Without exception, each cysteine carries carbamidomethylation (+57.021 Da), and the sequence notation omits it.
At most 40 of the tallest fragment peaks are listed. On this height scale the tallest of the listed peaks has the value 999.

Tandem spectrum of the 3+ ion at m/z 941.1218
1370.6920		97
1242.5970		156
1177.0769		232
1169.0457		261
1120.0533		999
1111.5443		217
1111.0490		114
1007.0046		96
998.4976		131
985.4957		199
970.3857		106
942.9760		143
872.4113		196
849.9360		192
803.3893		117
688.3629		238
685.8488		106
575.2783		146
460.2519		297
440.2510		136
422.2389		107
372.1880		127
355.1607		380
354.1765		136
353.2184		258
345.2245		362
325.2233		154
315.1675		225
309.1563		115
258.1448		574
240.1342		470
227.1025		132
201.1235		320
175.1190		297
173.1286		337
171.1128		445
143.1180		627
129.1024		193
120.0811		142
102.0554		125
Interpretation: GISLNPEQWSQLKEQIS(ph)DIDDAVR
Confidence: 0.99
PTMs: phosphorylation on S17 | Elemental formula: C118H190N33O45P | Monoisotopic mass: 2820.3331 Da | Mass error: +3.7 ppm | Share of listed intensity explained: 84% | Bonds covered: 10 of 23 | From protein: Activated RNA polymerase II transcriptional coactivator p15 (SUB1, P53999) | Residues: 102-125 | Species: Homo sapiens | Order not fixed by the main ion series: G1-I2, L4-N5, P6-I16, A22-V23
Fragment ions:
102.0554,immonium E
143.1180,a_2
171.1128,b_2
173.1286,int(IS-CO)
175.1190,y_1
201.1235,int(IS)
227.1025,int(PE)
240.1342,b_3-H2O
258.1448,b_3
315.1675,int(SLN)
345.2245,y_3
353.2184,b_4-H2O
355.1607,int(PEQ)
460.2519,y_4
575.2783,y_5
685.8488,y_12-H3PO4++
688.3629,y_6
803.3893,y_7
849.9360,y_15-H3PO4++
872.4113,y_8-H3PO4
942.9760,y_16-H3PO4++
970.3857,y_8
985.4957,y_9-H3PO4
1007.0046,y_17-H3PO4++
1120.0533,y_19-H3PO4++
1169.0457,y_19++
1177.0769,y_20-H3PO4++
1242.5970,y_11-H3PO4
1370.6920,y_12-H3PO4

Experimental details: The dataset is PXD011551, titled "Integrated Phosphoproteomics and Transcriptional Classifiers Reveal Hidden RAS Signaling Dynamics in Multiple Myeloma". Sample source (organism): Homo sapiens. Experimental condition: health: multiple myeloma; strain: MM.1S; extract: phosphopeptide enrichment (Fe3+-IMAC). Digest: trypsin. Peptides were fragmented with HCD and the spectra were recorded on Q Exactive Plus.